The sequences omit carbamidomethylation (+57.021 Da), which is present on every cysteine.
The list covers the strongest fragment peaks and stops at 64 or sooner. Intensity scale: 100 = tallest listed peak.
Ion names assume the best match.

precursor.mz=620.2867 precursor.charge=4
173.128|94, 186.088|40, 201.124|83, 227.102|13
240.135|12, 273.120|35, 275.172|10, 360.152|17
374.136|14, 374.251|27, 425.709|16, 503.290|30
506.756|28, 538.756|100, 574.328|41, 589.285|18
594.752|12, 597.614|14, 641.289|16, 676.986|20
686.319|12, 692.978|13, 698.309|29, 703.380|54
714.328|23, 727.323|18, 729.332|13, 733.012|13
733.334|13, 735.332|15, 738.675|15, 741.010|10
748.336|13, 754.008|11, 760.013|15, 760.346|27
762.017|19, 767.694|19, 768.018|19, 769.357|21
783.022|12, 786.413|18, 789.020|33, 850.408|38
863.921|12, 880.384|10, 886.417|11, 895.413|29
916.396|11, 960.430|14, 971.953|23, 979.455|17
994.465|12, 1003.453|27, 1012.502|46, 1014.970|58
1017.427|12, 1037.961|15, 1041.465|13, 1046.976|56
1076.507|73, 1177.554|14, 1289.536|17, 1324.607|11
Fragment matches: 173.128 is a2 | 186.088 is int(GQ) | 201.124 is b2 | 227.102 is int(PE) | 240.135 is b3-H2O | 273.120 is int(SGQ) | 360.152 is int(SGQS) | 374.251 is y3 | 425.709 is y7++ | 503.290 is y4 | 506.756 is y9-CH4SO++ | 538.756 is y9++ | 574.328 is y5 | 589.285 is y10++ | 698.309 is y18+++ | 703.380 is y6 | 741.010 is y19+++ | 760.013 is y20+++ | 760.346 is y20+++ isotope | 786.413 is y7-CH4SO | 789.020 is y21+++ | 850.408 is y7 | 886.417 is y15-H2O++ | 895.413 is y15++ | 979.455 is y8 | 994.465 is y17-H2O++ | 1003.453 is y17++ | 1012.502 is y9-CH4SO | 1014.970 is y18-CH4SO++ | 1037.961 is y18-H2O++ | 1046.976 is y18++ | 1076.507 is y9 | 1177.554 is y10 | 1324.607 is y11
Matches:
1. ISGQSSETHVQM[+15.9949]TPEM[+15.9949]EAEARK | 99%
Matched intensity: 72%
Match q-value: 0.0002
Protein: Cytosolic-abundant heat soluble protein 2 (CAHS2, J7MDG6)
Position in protein: 67-88

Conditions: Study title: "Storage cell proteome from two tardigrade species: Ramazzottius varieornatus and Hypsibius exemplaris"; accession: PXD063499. Species listed for the study: Ramazzottius varieornatus and Hypsibius exemplaris. Sample conditions: material: storage cells; treatment: starved 48 h. Cleaved with trypsin. Which instrument and fragmentation? Orbitrap Exploris 480 and HCD.